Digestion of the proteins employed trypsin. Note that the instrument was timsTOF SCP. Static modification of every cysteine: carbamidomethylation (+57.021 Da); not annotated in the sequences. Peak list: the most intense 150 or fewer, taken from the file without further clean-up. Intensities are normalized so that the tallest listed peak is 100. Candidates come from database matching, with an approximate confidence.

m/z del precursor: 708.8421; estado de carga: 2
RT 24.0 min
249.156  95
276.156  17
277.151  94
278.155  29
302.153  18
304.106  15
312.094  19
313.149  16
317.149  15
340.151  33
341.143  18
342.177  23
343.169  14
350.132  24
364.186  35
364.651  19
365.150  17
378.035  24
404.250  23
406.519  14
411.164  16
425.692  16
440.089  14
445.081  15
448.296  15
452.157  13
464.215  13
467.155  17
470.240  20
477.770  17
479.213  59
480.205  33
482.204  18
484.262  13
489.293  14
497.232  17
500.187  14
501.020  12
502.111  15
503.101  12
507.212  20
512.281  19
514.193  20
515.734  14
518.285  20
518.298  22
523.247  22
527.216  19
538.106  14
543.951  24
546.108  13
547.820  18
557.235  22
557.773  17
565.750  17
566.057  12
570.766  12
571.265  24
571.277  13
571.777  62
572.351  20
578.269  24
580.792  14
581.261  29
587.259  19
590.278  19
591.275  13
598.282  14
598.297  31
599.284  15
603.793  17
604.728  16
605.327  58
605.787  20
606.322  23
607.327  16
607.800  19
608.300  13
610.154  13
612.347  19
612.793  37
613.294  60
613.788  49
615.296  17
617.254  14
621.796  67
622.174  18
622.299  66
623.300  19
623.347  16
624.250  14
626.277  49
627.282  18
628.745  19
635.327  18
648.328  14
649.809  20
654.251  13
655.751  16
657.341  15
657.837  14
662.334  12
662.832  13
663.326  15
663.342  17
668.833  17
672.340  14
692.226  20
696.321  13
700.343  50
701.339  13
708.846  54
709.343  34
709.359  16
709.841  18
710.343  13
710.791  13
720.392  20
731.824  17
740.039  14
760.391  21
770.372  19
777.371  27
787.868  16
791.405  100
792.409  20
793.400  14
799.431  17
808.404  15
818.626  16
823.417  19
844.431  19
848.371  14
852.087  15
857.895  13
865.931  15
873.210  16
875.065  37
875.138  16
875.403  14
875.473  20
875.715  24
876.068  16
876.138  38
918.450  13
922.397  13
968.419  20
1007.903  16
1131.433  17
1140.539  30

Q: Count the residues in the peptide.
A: The peptide is 12 residues long.

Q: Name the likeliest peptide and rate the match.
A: IYSDFWSNKTVG [very high, 99%]

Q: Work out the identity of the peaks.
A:
mz,ion
791.41,y(7)
249.16,a(2)
277.15,b(2)
621.80,b(10)^2
622.30,b(10)^2 M+1
479.21,b(4)
605.33,y(6)
708.85,precursor^2
700.34,precursor-17^2
626.28,b(5)
612.79,b(10)-18^2
364.19,b(3)
709.34,precursor^2 M+1
1140.54,y(10)
278.16,b(2) M+1
571.27,b(9)^2
350.13,internal SDF
404.25,y(4)
518.30,y(5)
792.41,y(7) M+1
627.28,b(5) M+1
709.84,precursor^2 M+2
276.16,y(3)
662.83,b(11)-18^2 M+1
710.34,precursor^2 M+3
570.77,y(10)^2
662.33,b(11)-18^2

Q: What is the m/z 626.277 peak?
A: The peak at m/z 626.277 is the ion b(5), which here means the first 5 residues (IYSDF), charge 1+.

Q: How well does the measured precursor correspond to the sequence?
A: Taking 708.8433 as the calculated m/z, the error equals -1.8 ppm.